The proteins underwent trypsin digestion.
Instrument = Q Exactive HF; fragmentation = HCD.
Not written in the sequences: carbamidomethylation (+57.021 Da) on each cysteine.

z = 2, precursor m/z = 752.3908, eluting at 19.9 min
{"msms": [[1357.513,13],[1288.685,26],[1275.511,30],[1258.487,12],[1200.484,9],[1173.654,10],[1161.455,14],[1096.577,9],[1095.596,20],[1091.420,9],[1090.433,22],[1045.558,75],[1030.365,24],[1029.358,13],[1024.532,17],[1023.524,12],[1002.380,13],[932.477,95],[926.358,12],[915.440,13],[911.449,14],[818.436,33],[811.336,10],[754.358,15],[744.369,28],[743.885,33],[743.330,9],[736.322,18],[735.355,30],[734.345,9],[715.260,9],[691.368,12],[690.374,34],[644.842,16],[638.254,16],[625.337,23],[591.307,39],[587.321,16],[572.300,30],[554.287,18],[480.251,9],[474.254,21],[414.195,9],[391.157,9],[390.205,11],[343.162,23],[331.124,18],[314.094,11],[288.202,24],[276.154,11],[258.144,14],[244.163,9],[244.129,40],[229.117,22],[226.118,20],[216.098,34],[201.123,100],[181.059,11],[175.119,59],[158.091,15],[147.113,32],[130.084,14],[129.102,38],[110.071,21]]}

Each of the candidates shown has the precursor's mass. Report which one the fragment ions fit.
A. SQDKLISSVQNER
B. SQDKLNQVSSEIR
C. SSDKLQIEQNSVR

The peptide is SQDKLNQVSSEIR (B).

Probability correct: 99%
Assigned peaks: 932.477 is y8; 1045.558 is y9; 175.119 is y1; 244.129 is internal DK; 591.307 is y5; 690.374 is y6; 216.098 is b2; 818.436 is y7; 743.885 is precursor-NH3 2+; 572.300 is b5; 1288.685 is y11; 288.202 is y2; 331.124 is b3; 554.287 is b5-H2O; 644.842 is y11 2+; 158.091 is y1-NH3; 915.440 is y8-NH3; 314.094 is b3-NH3; 1173.654 is y10